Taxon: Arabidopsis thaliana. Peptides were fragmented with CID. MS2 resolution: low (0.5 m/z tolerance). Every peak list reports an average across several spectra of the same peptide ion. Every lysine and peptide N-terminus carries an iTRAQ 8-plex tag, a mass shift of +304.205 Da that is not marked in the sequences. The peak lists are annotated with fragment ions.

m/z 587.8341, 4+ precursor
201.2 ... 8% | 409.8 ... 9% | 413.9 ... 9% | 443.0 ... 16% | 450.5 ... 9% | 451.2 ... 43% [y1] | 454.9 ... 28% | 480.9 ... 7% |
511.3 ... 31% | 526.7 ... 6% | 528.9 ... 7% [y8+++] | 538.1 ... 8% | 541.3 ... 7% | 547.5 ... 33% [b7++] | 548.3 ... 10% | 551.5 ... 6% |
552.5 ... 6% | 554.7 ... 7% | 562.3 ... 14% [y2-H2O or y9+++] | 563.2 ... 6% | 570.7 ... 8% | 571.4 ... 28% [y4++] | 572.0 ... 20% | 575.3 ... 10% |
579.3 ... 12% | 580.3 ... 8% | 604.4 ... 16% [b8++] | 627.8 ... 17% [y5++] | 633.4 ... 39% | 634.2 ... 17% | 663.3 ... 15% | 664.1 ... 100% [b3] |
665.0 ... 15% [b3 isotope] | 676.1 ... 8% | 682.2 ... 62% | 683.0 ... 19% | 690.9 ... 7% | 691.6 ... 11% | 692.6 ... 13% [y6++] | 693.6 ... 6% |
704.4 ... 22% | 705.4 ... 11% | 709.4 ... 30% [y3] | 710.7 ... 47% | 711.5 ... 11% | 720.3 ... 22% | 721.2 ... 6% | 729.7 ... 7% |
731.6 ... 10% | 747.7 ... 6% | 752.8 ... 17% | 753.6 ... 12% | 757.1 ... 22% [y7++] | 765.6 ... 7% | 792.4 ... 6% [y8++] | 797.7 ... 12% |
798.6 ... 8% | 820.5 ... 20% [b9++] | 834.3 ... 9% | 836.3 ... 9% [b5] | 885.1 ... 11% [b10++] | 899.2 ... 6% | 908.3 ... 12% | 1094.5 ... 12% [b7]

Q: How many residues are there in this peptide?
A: Residues: 12.

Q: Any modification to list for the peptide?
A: Nope.

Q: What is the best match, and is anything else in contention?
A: MDLTAEELKEEK
Estimated probability: 0.99
Runners-up: none close

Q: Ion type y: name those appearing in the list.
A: y1, y3, y4, y5, y6, y7 and y8.